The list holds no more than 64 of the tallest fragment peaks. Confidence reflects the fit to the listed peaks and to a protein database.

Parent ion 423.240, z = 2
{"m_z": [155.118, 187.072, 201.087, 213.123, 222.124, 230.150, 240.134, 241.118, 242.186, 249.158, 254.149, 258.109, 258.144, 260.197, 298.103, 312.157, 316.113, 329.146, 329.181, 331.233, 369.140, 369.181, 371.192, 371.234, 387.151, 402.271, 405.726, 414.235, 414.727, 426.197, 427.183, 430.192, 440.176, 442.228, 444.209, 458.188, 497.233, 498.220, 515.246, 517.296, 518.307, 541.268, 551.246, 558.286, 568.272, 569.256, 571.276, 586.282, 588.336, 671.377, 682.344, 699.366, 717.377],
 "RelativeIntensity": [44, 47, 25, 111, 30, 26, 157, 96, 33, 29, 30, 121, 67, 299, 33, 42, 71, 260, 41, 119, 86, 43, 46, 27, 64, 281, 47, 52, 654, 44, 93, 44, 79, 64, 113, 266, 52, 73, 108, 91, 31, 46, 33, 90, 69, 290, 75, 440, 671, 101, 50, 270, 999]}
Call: KEADAALK [almost certain, 99%]
Modified residues: none
Molecular formula: C36H64N10O13
Calculated monoisotopic mass: 844.4654 Da
Intensity explained: 83%
Bonds covered: 7 of 7
Protein: HU family DNA-binding protein (ENJ61_09085, A0A7C5QMK4)
Order taken from the database: none
Peak annotations:
260.197 y2
331.233 y3
402.271 y4
517.296 y5
588.336 y6
717.377 y7
258.144 b2
329.181 b3
444.209 b4
515.246 b5
586.282 b6
699.366 b7
242.186 y2-H2O
240.134 b2-H2O
241.118 b2-NH3
312.157 b3-NH3
426.197 b4-H2O
427.183 b4-NH3
497.233 b5-H2O
498.220 b5-NH3
568.272 b6-H2O
569.256 b6-NH3
682.344 b7-NH3
230.150 a2
558.286 a6
414.235 parent-H2O 2+
414.727 parent-NH3 2+
187.072 AD internal
201.087 EA internal
258.109 ADA internal
298.103 EAD-H2O internal
316.113 EAD internal
329.146 ADAA internal
371.192 DAAL internal
387.151 EADA internal

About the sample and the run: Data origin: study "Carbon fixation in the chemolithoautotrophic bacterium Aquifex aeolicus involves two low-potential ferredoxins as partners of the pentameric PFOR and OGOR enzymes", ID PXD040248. Organism(s): Aquifex aeolicus. Recorded for this sample: strain: VF5; material: cells; medium: SME mineral medium with H2/CO2 and thiosulfate; time: late exponential phase; extract: soluble fraction. The peptides result from digestion with trypsin. Instrument and fragmentation method: Q Exactive, HCD.